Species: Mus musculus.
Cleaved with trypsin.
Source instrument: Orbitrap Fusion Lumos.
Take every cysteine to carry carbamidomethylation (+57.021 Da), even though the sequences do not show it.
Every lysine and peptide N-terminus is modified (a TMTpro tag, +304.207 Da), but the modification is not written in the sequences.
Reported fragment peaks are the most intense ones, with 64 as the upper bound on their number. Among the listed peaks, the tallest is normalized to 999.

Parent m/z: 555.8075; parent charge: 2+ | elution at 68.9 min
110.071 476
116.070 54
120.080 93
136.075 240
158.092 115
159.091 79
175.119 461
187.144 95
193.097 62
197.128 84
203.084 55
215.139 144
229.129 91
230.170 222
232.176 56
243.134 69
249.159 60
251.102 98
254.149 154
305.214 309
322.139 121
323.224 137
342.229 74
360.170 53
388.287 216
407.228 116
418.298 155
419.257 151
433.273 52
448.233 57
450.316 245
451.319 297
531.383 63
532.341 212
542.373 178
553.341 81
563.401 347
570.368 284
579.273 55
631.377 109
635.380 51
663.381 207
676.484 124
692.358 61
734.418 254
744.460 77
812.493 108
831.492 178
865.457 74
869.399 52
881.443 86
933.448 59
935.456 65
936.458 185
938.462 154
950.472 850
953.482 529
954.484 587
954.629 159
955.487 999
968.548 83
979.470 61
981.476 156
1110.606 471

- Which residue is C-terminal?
  Arginine, symbol R.

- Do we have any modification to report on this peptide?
  Modifications to report: none.

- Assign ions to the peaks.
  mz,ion
175.12,y1
448.23,y4
579.27,y5
692.36,y6
419.26,b1
532.34,b2
663.38,b3
734.42,b4
865.46,b5
158.09,y1-NH3
229.13,y2-NH3
360.17,y3-NH3
635.38,a3
1110.61,prec
305.21,cleaved tag

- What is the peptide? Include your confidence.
  NLMAMAR
Confidence: 0.99
Lower-ranked matches: none in contention

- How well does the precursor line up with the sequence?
  The m/z should be 555.8078 in theory, so the error is -0.5 ppm.